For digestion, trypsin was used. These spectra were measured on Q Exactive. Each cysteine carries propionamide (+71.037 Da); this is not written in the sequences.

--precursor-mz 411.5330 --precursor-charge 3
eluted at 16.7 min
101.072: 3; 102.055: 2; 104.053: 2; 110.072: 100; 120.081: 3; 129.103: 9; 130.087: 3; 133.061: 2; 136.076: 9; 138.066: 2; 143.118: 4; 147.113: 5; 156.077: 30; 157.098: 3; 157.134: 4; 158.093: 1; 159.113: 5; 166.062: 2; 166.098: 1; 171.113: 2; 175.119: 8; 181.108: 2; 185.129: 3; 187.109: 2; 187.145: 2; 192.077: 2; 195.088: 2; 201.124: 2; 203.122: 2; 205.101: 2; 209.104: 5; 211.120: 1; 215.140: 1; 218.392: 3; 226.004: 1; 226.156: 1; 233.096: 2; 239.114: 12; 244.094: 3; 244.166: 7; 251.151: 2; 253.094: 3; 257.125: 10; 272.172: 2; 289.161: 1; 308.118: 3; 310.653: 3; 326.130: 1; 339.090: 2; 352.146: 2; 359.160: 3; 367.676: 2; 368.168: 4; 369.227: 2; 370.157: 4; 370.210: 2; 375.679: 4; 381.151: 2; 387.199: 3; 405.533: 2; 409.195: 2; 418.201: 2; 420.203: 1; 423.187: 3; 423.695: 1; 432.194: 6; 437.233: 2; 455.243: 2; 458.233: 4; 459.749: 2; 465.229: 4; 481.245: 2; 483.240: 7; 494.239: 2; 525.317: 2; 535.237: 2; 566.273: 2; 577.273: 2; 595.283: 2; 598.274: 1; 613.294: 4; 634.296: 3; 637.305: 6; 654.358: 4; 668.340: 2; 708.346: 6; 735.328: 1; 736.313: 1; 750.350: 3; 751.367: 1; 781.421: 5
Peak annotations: 156.08 = y1; 257.13 = y2; 370.21 = y3; 613.29 = y5; 750.35 = y6; 375.68 = y6++; 239.11 = b2; 370.16 = b3; 483.24 = b4; 310.65 = b5++; 735.33 = b6; 368.17 = b6++; 432.19 = b7++; 138.07 = y1-H2O; 481.25 = y4-NH3; 595.28 = y5-H2O; 352.15 = b3-H2O; 465.23 = b4-H2O; 359.16 = b6-H2O++; 423.19 = b7-H2O++; 211.12 = a2; 455.24 = a4; 405.53 = prec-H2O+++; 187.15 = internal-IT-CO; 205.10 = internal-TM-CO; 215.14 = internal-IT; 233.10 = internal-TM; 244.09 = internal-DQ; 251.15 = internal-IH; 253.09 = internal-HD; 381.15 = internal-HDQ; 494.24 = internal-IHDQ; 101.07 = immonium Q; 104.05 = immonium M; 110.07 = immonium H
Peptide call: HTMIHDQITH - 99%
Precursor error: +0.3 ppm; Bond coverage: 8 of 9; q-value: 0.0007; Peptide ends: one end was not made by the enzyme; Order not fixed by the main ion series: H1-T2